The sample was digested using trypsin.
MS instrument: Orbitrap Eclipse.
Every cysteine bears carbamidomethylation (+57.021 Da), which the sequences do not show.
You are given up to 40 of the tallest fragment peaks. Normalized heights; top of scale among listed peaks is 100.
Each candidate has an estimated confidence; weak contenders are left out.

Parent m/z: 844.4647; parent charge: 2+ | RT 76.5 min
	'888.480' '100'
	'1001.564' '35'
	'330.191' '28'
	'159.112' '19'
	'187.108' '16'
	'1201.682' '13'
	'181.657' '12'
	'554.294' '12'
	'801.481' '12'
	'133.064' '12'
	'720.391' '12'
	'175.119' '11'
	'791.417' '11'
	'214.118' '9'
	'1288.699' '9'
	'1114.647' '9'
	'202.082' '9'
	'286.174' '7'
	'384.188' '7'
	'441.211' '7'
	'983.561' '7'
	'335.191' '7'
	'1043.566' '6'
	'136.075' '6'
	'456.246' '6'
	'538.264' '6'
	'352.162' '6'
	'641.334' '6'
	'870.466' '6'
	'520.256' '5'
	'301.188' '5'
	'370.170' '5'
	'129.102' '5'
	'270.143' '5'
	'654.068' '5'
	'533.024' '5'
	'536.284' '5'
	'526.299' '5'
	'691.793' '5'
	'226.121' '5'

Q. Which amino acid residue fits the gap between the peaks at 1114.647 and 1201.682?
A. The step is 87.035; serine (S) has residue mass 87.032 and matches it.

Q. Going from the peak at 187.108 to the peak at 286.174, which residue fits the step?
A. They sit 99.066 apart, and that matches valine (V) (residue mass 99.068).

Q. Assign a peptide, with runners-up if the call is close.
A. {"SVVNSSILPAGSQLSTK": "99%"}

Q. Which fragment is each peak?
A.
335.19 y3
720.39 y7
791.42 y8
888.48 y9
1001.56 y10
1114.65 y11
1201.68 y12
1288.70 y13
187.11 b2
286.17 b3
129.10 y1-H2O
870.47 y9-H2O
983.56 y10-H2O
159.11 a2
202.08 NS internal
214.12 VN internal
441.21 PAGSQ internal
554.29 PAGSQL internal

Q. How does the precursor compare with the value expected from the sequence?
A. Computed m/z 844.4649, giving -0.2 ppm error.

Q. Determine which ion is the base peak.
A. m/z 888.480 is due to y9, that is, the last 9 residues (PAGSQLSTK), charge 1+.